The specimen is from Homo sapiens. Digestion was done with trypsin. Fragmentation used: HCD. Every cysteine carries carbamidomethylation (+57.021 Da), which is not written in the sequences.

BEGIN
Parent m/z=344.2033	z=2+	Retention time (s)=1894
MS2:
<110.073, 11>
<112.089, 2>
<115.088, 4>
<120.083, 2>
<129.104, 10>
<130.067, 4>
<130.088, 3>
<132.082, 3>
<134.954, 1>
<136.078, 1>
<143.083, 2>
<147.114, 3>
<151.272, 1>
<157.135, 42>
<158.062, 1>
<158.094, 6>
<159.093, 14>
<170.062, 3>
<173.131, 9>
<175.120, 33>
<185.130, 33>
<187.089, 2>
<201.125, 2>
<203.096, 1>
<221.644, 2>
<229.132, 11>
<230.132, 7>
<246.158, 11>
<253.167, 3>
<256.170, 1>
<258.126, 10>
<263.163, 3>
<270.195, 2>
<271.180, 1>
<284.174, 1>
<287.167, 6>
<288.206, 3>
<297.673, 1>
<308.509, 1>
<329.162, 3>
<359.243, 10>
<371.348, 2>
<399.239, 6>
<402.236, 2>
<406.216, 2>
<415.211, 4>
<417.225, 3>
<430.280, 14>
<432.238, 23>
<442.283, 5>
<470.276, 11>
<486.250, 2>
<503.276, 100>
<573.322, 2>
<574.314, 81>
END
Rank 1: LAAWAR
Reliability: very strong, 98%
Calculated mass: 686.3864 Da
Error: +8.2 ppm
Labelled peaks: 503.276 (y4); 574.314 (y5); 157.135 (a2); 185.130 (b2); 175.120 (y1); 432.238 (y3); 159.093 (Imm-W); 246.158 (y2); 229.132 (y2-NH3); 258.126 (int. AW); 230.132 (int. AW-CO); 158.094 (y1-NH3); 115.088 (int. AA-CO); 415.211 (y3-NH3); 329.162 (int. AAW); 486.250 (y4-NH3); 112.089 (Imm-R-NH3); 143.083 (int. AA); 256.170 (b3)